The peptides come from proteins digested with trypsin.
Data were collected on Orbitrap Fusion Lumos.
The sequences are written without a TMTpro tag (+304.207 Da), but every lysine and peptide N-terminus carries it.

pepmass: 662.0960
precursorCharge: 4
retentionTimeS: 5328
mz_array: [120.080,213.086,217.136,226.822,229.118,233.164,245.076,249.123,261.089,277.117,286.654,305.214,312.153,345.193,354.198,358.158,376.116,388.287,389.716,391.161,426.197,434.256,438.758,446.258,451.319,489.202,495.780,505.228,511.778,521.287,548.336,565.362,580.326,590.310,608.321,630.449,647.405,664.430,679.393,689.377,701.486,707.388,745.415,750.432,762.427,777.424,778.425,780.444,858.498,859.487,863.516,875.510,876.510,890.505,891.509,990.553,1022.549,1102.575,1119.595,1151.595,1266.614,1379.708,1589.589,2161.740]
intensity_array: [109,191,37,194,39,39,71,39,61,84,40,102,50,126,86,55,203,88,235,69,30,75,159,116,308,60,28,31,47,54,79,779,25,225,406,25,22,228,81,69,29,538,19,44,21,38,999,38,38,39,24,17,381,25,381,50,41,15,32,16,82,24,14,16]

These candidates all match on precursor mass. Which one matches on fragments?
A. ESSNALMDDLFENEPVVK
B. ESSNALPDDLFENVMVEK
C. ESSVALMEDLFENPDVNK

Which one? C, ESSVALMEDLFENPDVNK. Match counts for b and y ions: 4 for A, 4 for B and 18 for C.

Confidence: 0.99
Identified fragments: b5 = 778.43, y2 = 565.36, b4 = 707.39, b3 = 608.32, y5 = 876.51, b6 = 891.51, y1 = 451.32, y3 = 664.43, b3-H2O = 590.31, int(MED) = 376.12, int(PD) = 213.09, y5(2+) = 438.76, imm. F = 120.08, cleaved tag = 305.21, int(FE) = 277.12, b9 = 1266.61, a4 = 679.39, y2-NH3 = 548.34, b1 = 434.26, int(ED) = 245.08, b4-H2O = 689.38, int(FEN) = 391.16, int(ME) = 261.09, int(LMED) = 489.20, int(EDL) = 358.16, b2 = 521.29, int(PDV) = 312.15, y6 = 990.55, a5 = 750.43, b7 = 1022.55, y5-NH3 = 859.49, int(FE-CO) = 249.12, int(DL) = 229.12, y5-H2O = 858.50, y7 = 1119.60, int(EDLF) = 505.23, int(NPDV) = 426.20, y6(2+) = 495.78, a3 = 580.33, b10 = 1379.71, a6 = 863.52, y3-NH3 = 647.41, y4-NH3 = 762.43, b8 = 1151.60, y7-NH3 = 1102.58